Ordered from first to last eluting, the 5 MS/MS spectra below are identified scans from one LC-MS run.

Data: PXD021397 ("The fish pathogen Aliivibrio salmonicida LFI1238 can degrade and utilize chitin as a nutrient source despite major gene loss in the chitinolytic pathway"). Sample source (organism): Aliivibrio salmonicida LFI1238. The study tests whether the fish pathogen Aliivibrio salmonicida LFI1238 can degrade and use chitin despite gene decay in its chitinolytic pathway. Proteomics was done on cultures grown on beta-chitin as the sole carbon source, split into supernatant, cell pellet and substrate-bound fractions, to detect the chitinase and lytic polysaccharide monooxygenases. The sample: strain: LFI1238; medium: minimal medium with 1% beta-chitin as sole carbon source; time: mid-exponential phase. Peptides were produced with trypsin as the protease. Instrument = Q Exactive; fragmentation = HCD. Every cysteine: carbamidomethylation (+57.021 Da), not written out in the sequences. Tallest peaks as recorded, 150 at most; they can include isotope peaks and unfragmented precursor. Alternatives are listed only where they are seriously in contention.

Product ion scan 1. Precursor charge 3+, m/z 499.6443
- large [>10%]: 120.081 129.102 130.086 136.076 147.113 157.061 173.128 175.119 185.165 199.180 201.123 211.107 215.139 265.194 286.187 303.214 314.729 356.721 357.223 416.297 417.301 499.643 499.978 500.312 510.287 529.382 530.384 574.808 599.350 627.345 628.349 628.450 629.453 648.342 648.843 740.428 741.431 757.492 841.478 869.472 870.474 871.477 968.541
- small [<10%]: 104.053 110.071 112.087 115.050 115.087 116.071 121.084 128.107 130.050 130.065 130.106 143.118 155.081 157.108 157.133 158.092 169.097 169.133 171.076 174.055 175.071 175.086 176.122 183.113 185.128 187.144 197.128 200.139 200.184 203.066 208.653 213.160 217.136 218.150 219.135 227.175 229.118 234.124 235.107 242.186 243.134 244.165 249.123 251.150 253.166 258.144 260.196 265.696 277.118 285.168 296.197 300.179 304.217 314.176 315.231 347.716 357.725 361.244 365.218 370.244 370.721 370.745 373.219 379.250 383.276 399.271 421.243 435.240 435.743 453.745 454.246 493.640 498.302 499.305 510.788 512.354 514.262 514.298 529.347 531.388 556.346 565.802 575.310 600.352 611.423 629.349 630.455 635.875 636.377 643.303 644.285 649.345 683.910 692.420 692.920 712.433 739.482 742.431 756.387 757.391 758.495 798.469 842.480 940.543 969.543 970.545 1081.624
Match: LLRDELEVLLKR (0.99)
Precursor error: +1.6 ppm
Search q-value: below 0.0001
Order taken from the database: D4-E5
Fragment matches:
* 112.09 = imm. R-17
* 157.11 = y1-18
* 158.09 = y1-17
* 175.12 = y1
* 176.12 = y1 iso1
* 185.17 = internal VL-28
* 199.18 = a2
* 200.14 = y3-17(2+)
* 200.18 = a2 iso1
* 201.12 = internal EV-28
* 208.65 = y3(2+)
* 211.11 = internal EV-18
* 213.16 = internal VL
* 215.14 = internal EL-28
* 227.18 = b2
* 229.12 = internal EV
* 242.19 = internal LK
* 243.13 = internal EL
* 265.19 = y4(2+)
* 265.70 = y4(2+) iso1
* 286.19 = y2-17
* 303.21 = y2
* 304.22 = y2 iso1
* 314.18 = b5(2+)
* 314.73 = y5(2+)
* 315.23 = y5(2+) iso1
* 370.24 = y6-18(2+)
* 370.72 = b6(2+)
* 370.75 = y6-18(2+) iso1
* 379.25 = y6(2+)
* 383.28 = b3
* 399.27 = y3-17
* 416.30 = y3
* 417.30 = y3 iso1
* 435.24 = b7(2+)
* 435.74 = b7(2+) iso1
* 493.64 = precursor-18(3+)
* 499.64 = precursor(3+)
* 499.98 = precursor(3+) iso1
* 500.31 = precursor(3+) iso2
* 512.35 = y4-17
* 514.26 = internal LRDE
* 529.38 = y4
* 530.38 = y4 iso1
* 531.39 = y4 iso2
* 599.35 = a5
* 600.35 = a5 iso1
* 611.42 = y5-17
* 627.35 = b5
* 628.35 = b5 iso1
* 628.45 = y5
* 629.35 = b5 iso2
* 629.45 = y5 iso1
* 630.46 = y5 iso2
* 635.88 = y10(2+)
* 636.38 = y10(2+) iso1
* 683.91 = y11-17(2+)
* 692.42 = y11(2+)
* 692.92 = y11(2+) iso1
* 712.43 = a6
* 739.48 = y6-18
* 740.43 = b6
* 741.43 = b6 iso1
* 742.43 = b6 iso2
* 757.49 = y6
* 758.50 = y6 iso1
* 841.48 = a7
* 842.48 = a7 iso1
* 869.47 = b7
* 870.47 = b7 iso1
* 871.48 = b7 iso2
* 940.54 = a8
* 968.54 = b8
* 969.54 = b8 iso1
* 970.55 = b8 iso2
* 1081.62 = b9

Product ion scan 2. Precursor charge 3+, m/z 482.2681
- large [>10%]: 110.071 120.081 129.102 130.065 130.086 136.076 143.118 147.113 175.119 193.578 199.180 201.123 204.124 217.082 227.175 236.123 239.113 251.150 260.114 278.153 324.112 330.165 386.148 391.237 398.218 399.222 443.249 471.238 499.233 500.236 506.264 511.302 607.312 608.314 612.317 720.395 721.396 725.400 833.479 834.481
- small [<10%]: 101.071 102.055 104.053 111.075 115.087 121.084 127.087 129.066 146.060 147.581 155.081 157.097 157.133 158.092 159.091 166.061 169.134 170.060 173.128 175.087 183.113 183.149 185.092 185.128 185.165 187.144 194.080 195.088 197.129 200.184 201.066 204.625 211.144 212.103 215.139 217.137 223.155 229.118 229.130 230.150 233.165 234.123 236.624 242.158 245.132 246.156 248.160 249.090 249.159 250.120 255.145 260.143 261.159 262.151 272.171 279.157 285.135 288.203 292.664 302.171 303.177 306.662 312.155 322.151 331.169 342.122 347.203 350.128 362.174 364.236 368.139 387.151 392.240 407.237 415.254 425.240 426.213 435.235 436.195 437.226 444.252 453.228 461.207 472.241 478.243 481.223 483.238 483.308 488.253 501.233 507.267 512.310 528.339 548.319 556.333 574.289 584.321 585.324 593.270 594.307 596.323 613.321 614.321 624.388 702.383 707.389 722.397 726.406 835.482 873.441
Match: HTM(+15.99)ILLLTDIMK (0.99)
Precursor error: -0.3 ppm
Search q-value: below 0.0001
Order taken from the database: H1-T2
Fragment matches:
* 104.05 = imm. M
* 110.07 = imm. H
* 111.08 = imm. H iso1
* 129.10 = y1-18
* 130.09 = y1-17
* 147.11 = y1
* 193.58 = b3(2+)
* 194.08 = b3(2+) iso1
* 239.11 = b2
* 250.12 = b4(2+)
* 260.14 = y2-18
* 278.15 = y2
* 279.16 = y2 iso1
* 306.66 = b5(2+)
* 312.16 = internal LTD-18
* 322.15 = b3-64
* 330.17 = internal LTD
* 331.17 = internal LTD iso1
* 362.17 = internal TM(+15.99)I
* 368.14 = b3-18
* 386.15 = b3
* 387.15 = b3 iso1
* 391.24 = y3
* 392.24 = y3 iso1
* 435.24 = b4-64
* 443.25 = internal LLTD
* 444.25 = internal LLTD iso1
* 461.21 = internal TDIM
* 471.24 = a4
* 472.24 = a4 iso1
* 488.25 = y4-18
* 499.23 = b4
* 500.24 = b4 iso1
* 506.26 = y4
* 507.27 = y4 iso1
* 548.32 = b5-64
* 584.32 = b10(2+)
* 594.31 = b5-18
* 607.31 = y5
* 608.31 = y5 iso1
* 612.32 = b5
* 613.32 = b5 iso1
* 614.32 = b5 iso2
* 702.38 = y6-18
* 707.39 = b6-18
* 720.40 = y6
* 721.40 = y6 iso1
* 722.40 = y6 iso2
* 725.40 = b6
* 726.41 = b6 iso1
* 833.48 = y7
* 834.48 = y7 iso1
* 835.48 = y7 iso2

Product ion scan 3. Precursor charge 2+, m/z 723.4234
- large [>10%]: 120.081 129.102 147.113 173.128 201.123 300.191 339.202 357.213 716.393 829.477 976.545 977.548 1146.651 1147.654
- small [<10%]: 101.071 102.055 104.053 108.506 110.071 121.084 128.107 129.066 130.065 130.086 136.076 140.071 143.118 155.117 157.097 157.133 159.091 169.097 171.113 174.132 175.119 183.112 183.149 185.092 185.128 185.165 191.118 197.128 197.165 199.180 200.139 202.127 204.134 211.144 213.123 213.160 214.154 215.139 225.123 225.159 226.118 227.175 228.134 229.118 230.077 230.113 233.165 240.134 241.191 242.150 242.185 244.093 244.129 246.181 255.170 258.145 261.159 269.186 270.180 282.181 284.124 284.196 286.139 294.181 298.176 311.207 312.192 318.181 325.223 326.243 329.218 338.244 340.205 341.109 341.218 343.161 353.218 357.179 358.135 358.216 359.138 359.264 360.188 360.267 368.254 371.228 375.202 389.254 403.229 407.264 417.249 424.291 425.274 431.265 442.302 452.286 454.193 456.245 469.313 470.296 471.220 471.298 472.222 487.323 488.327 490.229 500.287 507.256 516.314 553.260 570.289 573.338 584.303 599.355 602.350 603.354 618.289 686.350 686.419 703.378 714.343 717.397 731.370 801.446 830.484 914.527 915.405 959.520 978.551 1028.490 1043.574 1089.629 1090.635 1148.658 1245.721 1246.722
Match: SLVGIFLNDQLVK (0.99)
Precursor error: +2.3 ppm
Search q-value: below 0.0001
Order taken from the database: S1-L2
Fragment matches:
* 101.07 = imm. Q
* 120.08 = imm. F
* 121.08 = imm. F iso1
* 129.10 = y1-18
* 130.09 = y1-17
* 143.12 = internal GI-28
* 147.11 = y1
* 157.10 = internal VG
* 171.11 = internal GI
* 173.13 = a2
* 174.13 = a2 iso1
* 183.11 = b2-18
* 185.17 = internal LV-28
* 200.14 = internal LN-28
* 201.12 = b2
* 202.13 = b2 iso1
* 213.16 = internal LV
* 214.15 = internal QL-28
* 228.13 = internal LN
* 230.08 = internal ND
* 233.17 = internal IF-28
* 242.15 = internal QL
* 244.09 = internal DQ
* 246.18 = y2
* 261.16 = internal IF
* 270.18 = internal LVG
* 282.18 = b3-18
* 300.19 = b3
* 318.18 = internal GIF
* 329.22 = a4
* 339.20 = b4-18
* 340.21 = b4-18 iso1
* 341.22 = internal QLV
* 343.16 = internal LND
* 357.18 = internal DQL
* 357.21 = b4
* 358.14 = internal NDQ
* 358.22 = b4 iso1
* 359.14 = internal NDQ iso1
* 359.26 = y3
* 360.27 = y3 iso1
* 375.20 = internal FLN
* 417.25 = internal VGIF
* 431.27 = internal GIFL
* 442.30 = a5
* 452.29 = b5-18
* 456.25 = internal DQLV
* 469.31 = y4-18
* 470.30 = b5
* 471.22 = internal LNDQ
* 471.30 = b5 iso1
* 472.22 = internal LNDQ iso1
* 487.32 = y4
* 488.33 = y4 iso1
* 490.23 = internal FLND
* 599.36 = b6-18
* 602.35 = y5
* 603.35 = y5 iso1
* 716.39 = y6
* 717.40 = y6 iso1
* 829.48 = y7
* 830.48 = y7 iso1
* 959.52 = b9
* 976.55 = y8
* 977.55 = y8 iso1
* 978.55 = y8 iso2
* 1089.63 = y9
* 1090.64 = y9 iso1
* 1146.65 = y10
* 1147.65 = y10 iso1
* 1148.66 = y10 iso2
* 1245.72 = y11
* 1246.72 = y11 iso1

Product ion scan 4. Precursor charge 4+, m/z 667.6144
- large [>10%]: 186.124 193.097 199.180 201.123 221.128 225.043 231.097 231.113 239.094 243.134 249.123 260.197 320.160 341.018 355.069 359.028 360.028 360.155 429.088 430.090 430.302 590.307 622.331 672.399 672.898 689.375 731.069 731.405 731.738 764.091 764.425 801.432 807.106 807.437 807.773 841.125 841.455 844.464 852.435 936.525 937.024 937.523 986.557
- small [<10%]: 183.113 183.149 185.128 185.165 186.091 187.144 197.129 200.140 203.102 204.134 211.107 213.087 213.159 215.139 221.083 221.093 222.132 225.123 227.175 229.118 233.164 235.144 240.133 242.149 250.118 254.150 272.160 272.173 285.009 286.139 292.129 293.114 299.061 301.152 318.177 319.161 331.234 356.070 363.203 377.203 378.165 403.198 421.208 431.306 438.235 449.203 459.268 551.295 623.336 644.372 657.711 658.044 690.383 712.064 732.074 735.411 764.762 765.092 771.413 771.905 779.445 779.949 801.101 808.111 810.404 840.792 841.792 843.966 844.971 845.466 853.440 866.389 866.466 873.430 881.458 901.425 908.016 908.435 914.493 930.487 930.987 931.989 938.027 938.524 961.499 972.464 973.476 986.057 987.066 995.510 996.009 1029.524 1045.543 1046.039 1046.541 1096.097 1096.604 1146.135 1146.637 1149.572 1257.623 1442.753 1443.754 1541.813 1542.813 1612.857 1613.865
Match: FTEVGYVGKEVDSIIRDLTDVAIK (0.99)
Precursor error: +4.4 ppm
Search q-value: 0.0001
Order taken from the database: V11-D12, S13-D20, I23-K24
Fragment matches:
* 221.13 = a2
* 222.13 = a2 iso1
* 231.11 = b2-18
* 249.12 = b2
* 260.20 = y2
* 286.14 = internal EVG
* 320.16 = internal VGY
* 331.23 = y3
* 360.16 = b3-18
* 378.17 = b3
* 430.30 = y4
* 431.31 = y4 iso1
* 449.20 = internal EVGY
* 657.71 = y18(3+)
* 658.04 = y18(3+) iso1
* 672.40 = y12(2+)
* 672.90 = y12(2+) iso1
* 712.06 = y19(3+)
* 731.07 = y20(3+)
* 731.41 = y20(3+) iso1
* 731.74 = y20(3+) iso2
* 732.07 = y20(3+) iso3
* 764.09 = y21(3+)
* 764.43 = y21(3+) iso1
* 764.76 = y21(3+) iso2
* 765.09 = y21(3+) iso3
* 779.45 = y14(2+)
* 779.95 = y14(2+) iso1
* 807.11 = y22(3+)
* 807.44 = y22(3+) iso1
* 807.77 = y22(3+) iso2
* 808.11 = y22(3+) iso3
* 840.79 = y23(3+)
* 841.13 = y23(3+) iso1
* 841.46 = y23(3+) iso2
* 841.79 = y23(3+) iso3
* 843.97 = y15(2+)
* 908.02 = y16(2+)
* 936.53 = y17(2+)
* 937.02 = y17(2+) iso1
* 937.52 = y17(2+) iso2
* 938.03 = y17(2+) iso3
* 986.06 = y18(2+)
* 986.56 = y18(2+) iso1
* 987.07 = y18(2+) iso2
* 1096.10 = y20(2+)
* 1096.60 = y20(2+) iso1

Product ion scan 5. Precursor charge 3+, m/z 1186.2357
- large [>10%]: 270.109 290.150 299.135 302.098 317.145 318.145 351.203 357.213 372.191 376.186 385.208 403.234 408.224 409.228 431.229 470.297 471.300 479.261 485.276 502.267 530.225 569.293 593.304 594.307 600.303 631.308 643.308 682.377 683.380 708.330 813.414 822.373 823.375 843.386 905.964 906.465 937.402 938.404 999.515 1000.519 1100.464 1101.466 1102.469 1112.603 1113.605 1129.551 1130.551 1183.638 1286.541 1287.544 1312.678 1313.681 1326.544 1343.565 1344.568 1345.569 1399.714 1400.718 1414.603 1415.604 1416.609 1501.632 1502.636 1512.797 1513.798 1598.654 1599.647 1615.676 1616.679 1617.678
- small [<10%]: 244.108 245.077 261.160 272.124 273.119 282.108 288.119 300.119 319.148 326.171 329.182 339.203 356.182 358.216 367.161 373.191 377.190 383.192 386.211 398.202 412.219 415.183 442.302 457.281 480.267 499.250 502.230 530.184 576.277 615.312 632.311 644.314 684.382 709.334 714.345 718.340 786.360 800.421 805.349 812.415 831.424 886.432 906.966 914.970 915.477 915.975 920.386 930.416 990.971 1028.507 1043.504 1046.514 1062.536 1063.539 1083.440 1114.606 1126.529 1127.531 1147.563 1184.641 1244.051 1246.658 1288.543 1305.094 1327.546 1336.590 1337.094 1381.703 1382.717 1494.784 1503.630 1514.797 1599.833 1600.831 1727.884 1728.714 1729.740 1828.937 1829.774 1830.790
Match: LKDLPDPGYIAESLSQTINSAGWYDNDNAGFGK (0.99)
Precursor error: +1.6 ppm
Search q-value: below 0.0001
Order taken from the database: L1-D3, P5-D6, P7-Y9, F31-K33
Fragment matches:
* 244.11 = internal GW
* 270.11 = internal DPG
* 273.12 = internal NSA
* 288.12 = internal AES
* 299.14 = internal SQT-18
* 317.15 = internal SQT
* 318.15 = internal PGY
* 319.15 = internal PGY iso1
* 326.17 = internal DLP
* 329.18 = internal LSQ
* 339.20 = b3-18
* 351.20 = y3
* 357.21 = b3
* 358.22 = b3 iso1
* 367.16 = internal PDPG
* 408.22 = y4
* 409.23 = y4 iso1
* 431.23 = internal PGYI
* 442.30 = a4
* 470.30 = b4
* 471.30 = b4 iso1
* 479.26 = y5
* 480.27 = y5 iso1
* 502.27 = internal PGYIA
* 530.23 = internal PDPGY
* 576.28 = y6-17
* 593.30 = y6
* 594.31 = y6 iso1
* 631.31 = internal PGYIAE
* 632.31 = internal PGYIAE iso1
* 643.31 = internal PDPGYI
* 644.31 = internal PDPGYI iso1
* 682.38 = b6
* 683.38 = b6 iso1
* 684.38 = b6 iso2
* 708.33 = y7
* 709.33 = y7 iso1
* 800.42 = b15(2+)
* 805.35 = y8-17
* 822.37 = y8
* 823.38 = y8 iso1
* 905.96 = b17-18(2+)
* 906.47 = b17-18(2+) iso1
* 906.97 = b17-18(2+) iso2
* 914.97 = b17(2+)
* 915.48 = b17(2+) iso1
* 915.98 = b17(2+) iso2
* 937.40 = y9
* 938.40 = y9 iso1
* 999.52 = b9
* 1000.52 = b9 iso1
* 1083.44 = y10-17
* 1100.46 = y10
* 1101.47 = y10 iso1
* 1102.47 = y10 iso2
* 1112.60 = b10
* 1113.61 = b10 iso1
* 1114.61 = b10 iso2
* 1183.64 = b11
* 1184.64 = b11 iso1
* 1286.54 = y11
* 1287.54 = y11 iso1
* 1288.54 = y11 iso2
* 1312.68 = b12
* 1313.68 = b12 iso1
* 1326.54 = y12-17
* 1327.55 = y12-17 iso1
* 1343.57 = y12
* 1344.57 = y12 iso1
* 1345.57 = y12 iso2
* 1381.70 = b13-18
* 1382.72 = b13-18 iso1
* 1399.71 = b13
* 1400.72 = b13 iso1
* 1414.60 = y13
* 1415.60 = y13 iso1
* 1416.61 = y13 iso2
* 1494.78 = b14-18
* 1501.63 = y14
* 1502.64 = y14 iso1
* 1503.63 = y14 iso2
* 1512.80 = b14
* 1513.80 = b14 iso1
* 1514.80 = b14 iso2
* 1598.65 = y15-17
* 1599.65 = y15-17 iso1
* 1599.83 = b15
* 1600.83 = b15 iso1
* 1615.68 = y15
* 1616.68 = y15 iso1
* 1617.68 = y15 iso2
* 1727.88 = b16
* 1828.94 = b17